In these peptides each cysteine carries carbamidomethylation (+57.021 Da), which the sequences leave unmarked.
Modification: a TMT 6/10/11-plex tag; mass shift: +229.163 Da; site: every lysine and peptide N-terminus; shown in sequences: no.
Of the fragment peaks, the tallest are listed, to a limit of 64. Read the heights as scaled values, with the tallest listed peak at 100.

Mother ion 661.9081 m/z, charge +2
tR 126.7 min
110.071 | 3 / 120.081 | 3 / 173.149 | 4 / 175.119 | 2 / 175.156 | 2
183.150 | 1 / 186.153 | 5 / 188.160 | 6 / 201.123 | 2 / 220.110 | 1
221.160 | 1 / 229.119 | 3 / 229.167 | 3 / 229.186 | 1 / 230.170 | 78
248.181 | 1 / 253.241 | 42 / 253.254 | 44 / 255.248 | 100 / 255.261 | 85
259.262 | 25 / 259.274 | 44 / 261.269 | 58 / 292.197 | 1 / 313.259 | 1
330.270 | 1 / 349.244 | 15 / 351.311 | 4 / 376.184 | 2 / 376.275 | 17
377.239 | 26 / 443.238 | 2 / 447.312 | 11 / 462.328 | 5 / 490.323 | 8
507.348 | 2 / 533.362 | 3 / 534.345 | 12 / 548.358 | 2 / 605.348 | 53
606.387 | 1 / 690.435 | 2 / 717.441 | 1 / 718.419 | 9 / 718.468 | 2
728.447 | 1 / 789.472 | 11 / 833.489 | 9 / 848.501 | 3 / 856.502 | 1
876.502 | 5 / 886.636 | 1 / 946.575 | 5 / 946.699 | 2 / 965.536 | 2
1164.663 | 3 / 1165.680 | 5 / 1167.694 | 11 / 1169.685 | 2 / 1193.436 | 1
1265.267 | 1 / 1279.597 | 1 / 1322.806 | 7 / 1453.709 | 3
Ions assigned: 376.275 (y1) | 447.312 (y2) | 534.345 (y3) | 718.468 (y5) | 833.489 (y6) | 946.575 (y7) | 377.239 (b1) | 490.323 (b2) | 605.348 (b3) | 789.472 (b5) | 876.502 (b6) | 349.244 (a1) | 462.328 (a2) | 1322.806 (precursor) | 120.081 (imm F) | 230.170 (intact tag)
Possible peptides:
- FIDIASAK: 0.99
Calculated monoisotopic mass: 1321.8011 Da
Mass error: +0.4 ppm
Bond coverage: 6 of 7
Protein match: DnaJ homolog subfamily C member 3 (MGAL_10B059876, A0A8B6BPW4)
Protein positions: 436-443
Species: Mytilus galloprovincialis
Residues whose order the peaks leave open: I4-A5

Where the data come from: The sample is from Mytilus galloprovincialis. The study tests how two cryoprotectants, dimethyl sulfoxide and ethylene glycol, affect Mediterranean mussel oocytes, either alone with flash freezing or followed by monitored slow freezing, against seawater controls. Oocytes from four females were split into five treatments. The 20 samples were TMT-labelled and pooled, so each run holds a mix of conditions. The sample: material: oocytes; multiplexed conditions: seawater control, DMSO 1.5 M, ethylene glycol 1.5 M, each cryoprotectant with flash freezing or monitored slow freezing; fraction: 6. The protease here was trypsin. The instrument was LTQ Orbitrap Elite.